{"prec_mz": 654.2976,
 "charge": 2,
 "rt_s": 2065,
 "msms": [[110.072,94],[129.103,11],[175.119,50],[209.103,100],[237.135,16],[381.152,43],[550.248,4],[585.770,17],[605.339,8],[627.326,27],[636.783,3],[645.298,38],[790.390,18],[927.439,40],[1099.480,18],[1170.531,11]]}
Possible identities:
- HAGDHYHLSDR [99%]
Calculated monoisotopic mass: 1306.5803 Da | Precursor error: +0.3 ppm | Explained intensity: 92% | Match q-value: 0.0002 | Protein: Probable membrane transporter protein (PP_2244, Q88KP6) | Location: 134-144 | Residues whose order the peaks leave open: G3-D4, H7-D10
Peak identities:
| m/z | ion |
|---|---|
| 110.072 | imm H |
| 175.119 | y1 |
| 209.103 | b2 |
| 381.152 | b4 |
| 550.248 | y9++ |
| 585.770 | y10++ |
| 627.326 | y5 |
| 645.298 | precursor-H2O++ |
| 790.390 | y6 |
| 927.439 | y7 |
| 1099.480 | y9 |
| 1170.531 | y10 |

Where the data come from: Organism of origin: Pseudomonas putida KT2440. The sample: strain: PaW85 (KT2440 isogenic); material: whole cells; genotype: wild type; medium: M9 glucose + casamino acids; time: mid-log phase. Proteolysis: trypsin. Tandem mass spectra were obtained on LTQ Orbitrap XL.